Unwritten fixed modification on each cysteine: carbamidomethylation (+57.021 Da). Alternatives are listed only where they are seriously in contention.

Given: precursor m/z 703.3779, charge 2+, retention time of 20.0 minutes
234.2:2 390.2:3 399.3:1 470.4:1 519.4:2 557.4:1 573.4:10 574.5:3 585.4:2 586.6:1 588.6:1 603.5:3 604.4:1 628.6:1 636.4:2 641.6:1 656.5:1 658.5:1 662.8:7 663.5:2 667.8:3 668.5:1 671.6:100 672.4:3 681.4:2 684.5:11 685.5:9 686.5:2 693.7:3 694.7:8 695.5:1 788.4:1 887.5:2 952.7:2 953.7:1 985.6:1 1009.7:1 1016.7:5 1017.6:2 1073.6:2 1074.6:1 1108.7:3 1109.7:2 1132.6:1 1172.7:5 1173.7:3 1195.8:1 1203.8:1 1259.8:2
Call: RSLLGNM[+15.9949]VEGVSK
Posterior probability: 99%
Other contenders: none close
Elemental formula: C58H104N18O20S; Calculated mass: 1404.7395 Da; Precursor mass error: +1.2 ppm; Explained intensity: 15%; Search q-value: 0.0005; Residues whose order the peaks leave open: R1-V8, S12-K13
What each peak is: y(2) (234.2); y(4) (390.2); precursor-H2O 2+ (694.7); b(8) (887.5); b(9) (1016.7); b(9) isotope (1017.6); b(10) (1073.6); b(10) isotope (1074.6); b(11) (1172.7); b(11) isotope (1173.7)

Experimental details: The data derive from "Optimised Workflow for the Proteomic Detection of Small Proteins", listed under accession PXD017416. Organism: Bacillus subtilis subsp. subtilis str. 168. Sample details: strain: 168 trp+; material: cells (intracellular proteins); extract: Lys-C digest; method: LTQ Orbitrap Elite, CID. Fragmentation used: CID. MS2 resolution: low (0.5 m/z tolerance).